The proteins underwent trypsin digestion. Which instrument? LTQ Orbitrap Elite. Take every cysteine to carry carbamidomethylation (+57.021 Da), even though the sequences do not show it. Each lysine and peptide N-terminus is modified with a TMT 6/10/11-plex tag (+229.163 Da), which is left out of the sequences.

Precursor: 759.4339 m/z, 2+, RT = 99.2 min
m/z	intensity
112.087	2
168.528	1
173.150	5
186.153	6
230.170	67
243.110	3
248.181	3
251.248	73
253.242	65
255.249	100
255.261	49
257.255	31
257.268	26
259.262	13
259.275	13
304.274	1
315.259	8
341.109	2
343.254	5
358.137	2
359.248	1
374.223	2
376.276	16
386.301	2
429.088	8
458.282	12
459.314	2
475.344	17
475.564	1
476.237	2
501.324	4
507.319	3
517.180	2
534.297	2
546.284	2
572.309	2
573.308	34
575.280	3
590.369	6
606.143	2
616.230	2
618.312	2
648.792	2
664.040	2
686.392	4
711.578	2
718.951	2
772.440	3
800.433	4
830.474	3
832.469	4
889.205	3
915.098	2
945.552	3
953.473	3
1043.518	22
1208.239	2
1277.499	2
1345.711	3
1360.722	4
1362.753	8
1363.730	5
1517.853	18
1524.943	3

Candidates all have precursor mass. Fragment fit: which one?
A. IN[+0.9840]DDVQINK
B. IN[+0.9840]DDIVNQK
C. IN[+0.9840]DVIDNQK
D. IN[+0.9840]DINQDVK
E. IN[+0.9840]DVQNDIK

D, sequence IN[+0.9840]DINQDVK.

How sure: 0.99
Assigned peaks: 230.170 is whole tag, 573.308 is b3, 1043.518 is b7, 1517.853 is precursor, 475.344 is y2, 376.276 is y1, 458.282 is b2, 315.259 is a1, 590.369 is y3, 343.254 is b1, 800.433 is b5, 832.469 is y5, 686.392 is b4, 772.440 is a5, 945.552 is y6, 359.248 is y1-NH3